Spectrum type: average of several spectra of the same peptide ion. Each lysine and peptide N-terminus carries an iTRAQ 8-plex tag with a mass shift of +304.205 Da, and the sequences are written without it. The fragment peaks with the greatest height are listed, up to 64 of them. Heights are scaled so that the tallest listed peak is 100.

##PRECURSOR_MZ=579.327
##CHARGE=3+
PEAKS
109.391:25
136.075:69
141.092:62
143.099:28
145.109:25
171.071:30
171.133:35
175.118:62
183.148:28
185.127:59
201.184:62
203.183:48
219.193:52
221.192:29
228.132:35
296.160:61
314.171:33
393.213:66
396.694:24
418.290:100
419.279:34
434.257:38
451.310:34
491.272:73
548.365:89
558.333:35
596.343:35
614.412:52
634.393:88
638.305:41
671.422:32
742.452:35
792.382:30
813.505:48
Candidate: EGM[Oxidation]ATLAALNVLGR 0.99
Share of listed intensity explained: 25%; Order not shown by the fragments: A4-L6, N10-G13
Assignments: {"b2+": 491.272, "y1+": 175.118, "y8+": 813.505, "b3+": 638.305, "b1+": 434.257, "y5+": 558.333, "y7+": 742.452, "y6+": 671.422, "b5-H2O+": 792.382}

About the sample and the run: The sample originates from Arabidopsis thaliana. Method used for fragmentation: HCD.